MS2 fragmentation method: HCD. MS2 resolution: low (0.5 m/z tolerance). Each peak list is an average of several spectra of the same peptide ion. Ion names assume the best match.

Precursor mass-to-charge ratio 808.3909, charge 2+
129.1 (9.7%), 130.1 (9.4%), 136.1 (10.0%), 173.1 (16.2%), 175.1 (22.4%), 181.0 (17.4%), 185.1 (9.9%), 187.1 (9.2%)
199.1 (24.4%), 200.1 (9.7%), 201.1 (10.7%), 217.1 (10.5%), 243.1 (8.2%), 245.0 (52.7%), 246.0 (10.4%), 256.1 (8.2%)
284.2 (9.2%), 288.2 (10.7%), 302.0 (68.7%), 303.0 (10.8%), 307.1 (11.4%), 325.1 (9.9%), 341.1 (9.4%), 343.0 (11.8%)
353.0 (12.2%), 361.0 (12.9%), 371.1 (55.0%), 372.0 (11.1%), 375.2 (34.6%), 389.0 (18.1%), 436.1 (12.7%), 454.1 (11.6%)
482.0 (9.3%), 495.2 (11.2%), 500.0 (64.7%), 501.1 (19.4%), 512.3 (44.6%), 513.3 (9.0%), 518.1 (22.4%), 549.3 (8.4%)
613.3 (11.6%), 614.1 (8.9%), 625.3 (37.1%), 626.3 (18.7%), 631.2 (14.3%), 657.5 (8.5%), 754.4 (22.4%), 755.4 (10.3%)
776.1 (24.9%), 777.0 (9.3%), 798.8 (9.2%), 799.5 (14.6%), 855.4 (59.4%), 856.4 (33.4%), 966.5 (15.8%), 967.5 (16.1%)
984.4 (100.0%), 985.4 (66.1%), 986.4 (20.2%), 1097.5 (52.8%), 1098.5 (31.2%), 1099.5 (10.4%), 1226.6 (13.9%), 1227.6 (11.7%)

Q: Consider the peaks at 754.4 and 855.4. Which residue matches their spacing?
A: The match is threonine (T): gap 101.0, residue mass 101.0.

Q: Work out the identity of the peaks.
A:
- 175.1: y1
- 288.2: y2
- 375.2: y3
- 512.3: y4
- 625.3: y5
- 754.4: y6
- 855.4: y7
- 984.4: y8
- 1097.5: y9
- 549.3: y9++
- 1226.6: y10
- 657.5: y11++
- 246.0: b2
- 495.2: y4-NH3
- 966.5: y8-H2O
- 967.5: y8-NH3
- 799.5: p-H2O++
- 513.3: y4 isotope
- 626.3: y5 isotope
- 755.4: y6 isotope
- 856.4: y7 isotope
- 985.4: y8 isotope
- 1098.5: y9 isotope
- 1227.6: y10 isotope

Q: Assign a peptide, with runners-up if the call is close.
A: MNGSEIETEIHSLR
Reliability: very strong

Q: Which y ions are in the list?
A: y1, y2, y3, y4, y5, y6, y7, y8, y9, y10 and y11.

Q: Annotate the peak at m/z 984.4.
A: The signal at m/z 984.4 corresponds to y8, namely the last 8 residues (ETEIHSLR), charge 1+.

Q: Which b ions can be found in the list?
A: b2.

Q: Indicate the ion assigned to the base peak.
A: The m/z 984.4 peak is y8, meaning the last 8 residues (ETEIHSLR), charge 1+.